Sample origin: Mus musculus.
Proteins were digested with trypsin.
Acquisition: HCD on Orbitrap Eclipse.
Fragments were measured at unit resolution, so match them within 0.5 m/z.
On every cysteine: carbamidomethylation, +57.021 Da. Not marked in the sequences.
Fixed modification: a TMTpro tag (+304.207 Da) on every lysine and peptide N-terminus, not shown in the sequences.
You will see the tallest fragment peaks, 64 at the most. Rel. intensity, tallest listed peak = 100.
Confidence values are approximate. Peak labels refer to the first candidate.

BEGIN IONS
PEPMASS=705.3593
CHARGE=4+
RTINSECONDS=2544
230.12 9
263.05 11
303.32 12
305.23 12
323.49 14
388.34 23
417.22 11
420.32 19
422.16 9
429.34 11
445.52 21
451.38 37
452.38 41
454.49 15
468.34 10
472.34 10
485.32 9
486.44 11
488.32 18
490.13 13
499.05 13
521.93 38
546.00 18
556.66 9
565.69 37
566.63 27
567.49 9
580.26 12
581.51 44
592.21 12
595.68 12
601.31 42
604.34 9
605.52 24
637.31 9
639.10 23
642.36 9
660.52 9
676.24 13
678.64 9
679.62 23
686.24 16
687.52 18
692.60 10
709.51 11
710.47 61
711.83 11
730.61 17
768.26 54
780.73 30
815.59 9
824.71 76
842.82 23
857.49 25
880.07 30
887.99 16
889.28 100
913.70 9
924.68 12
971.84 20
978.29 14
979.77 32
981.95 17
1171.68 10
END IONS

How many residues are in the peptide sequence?
18 residues.

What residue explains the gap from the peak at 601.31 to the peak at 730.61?
Delta = 129.30; match: glutamate (E) (residue mass 129.04).

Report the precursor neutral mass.
Using (m/z − 1.00728) × 4, the mass is 2817.408 Da.

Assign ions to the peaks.
y3 = 417.22, y4 = 488.32, y5 = 601.31, y6 = 730.61, y8 2+ = 639.10, y10 2+ = 768.26, y11 2+ = 824.71, y12 2+ = 889.28, y13 2+ = 924.68, b1 = 452.38, b2 = 581.51, b3 = 710.47, b4 = 857.49, b6 2+ = 521.93, b7 = 1171.68, y12-H2O 2+ = 880.07

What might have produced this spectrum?
FEEM(ox)NAELEENKELAQNR
Assignment confidence: 0.99